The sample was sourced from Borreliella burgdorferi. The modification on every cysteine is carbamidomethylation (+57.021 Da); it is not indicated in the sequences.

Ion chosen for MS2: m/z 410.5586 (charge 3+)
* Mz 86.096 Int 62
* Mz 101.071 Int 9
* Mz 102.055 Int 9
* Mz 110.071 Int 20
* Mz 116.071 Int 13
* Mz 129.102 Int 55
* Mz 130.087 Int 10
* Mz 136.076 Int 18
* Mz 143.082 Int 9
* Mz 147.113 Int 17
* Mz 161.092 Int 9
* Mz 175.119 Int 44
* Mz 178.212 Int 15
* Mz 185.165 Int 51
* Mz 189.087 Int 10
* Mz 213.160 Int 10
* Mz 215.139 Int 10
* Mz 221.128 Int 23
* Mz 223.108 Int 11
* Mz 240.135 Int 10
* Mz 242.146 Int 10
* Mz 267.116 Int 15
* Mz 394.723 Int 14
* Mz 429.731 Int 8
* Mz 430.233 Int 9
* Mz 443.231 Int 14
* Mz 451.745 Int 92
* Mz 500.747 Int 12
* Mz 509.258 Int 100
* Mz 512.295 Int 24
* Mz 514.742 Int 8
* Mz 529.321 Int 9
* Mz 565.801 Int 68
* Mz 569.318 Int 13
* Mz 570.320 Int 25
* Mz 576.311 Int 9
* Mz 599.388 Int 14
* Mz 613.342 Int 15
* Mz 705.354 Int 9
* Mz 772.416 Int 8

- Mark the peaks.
  m/z 175.119: y1 +R
m/z 451.745: y7(2+)
m/z 509.258: y8(2+) +N(+0.98)
m/z 565.801: y9(2+) +I
m/z 213.160: b2 +VI
m/z 570.320: b5 +N(+0.98)IE
m/z 443.231: y7-NH3(2+)
m/z 500.747: y8-NH3(2+)
m/z 185.165: a2
m/z 86.096: L/I immonium
m/z 102.055: E immonium

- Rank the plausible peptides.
  1) VIN(+0.98)IEIDKER - 0.90

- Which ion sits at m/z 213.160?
  You are looking at b2 at m/z 213.160, which corresponds to the first 2 residues (VI), charge 1+.

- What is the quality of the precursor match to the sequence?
  Using the theoretical m/z of 410.5627, one obtains an error of -10.0 ppm.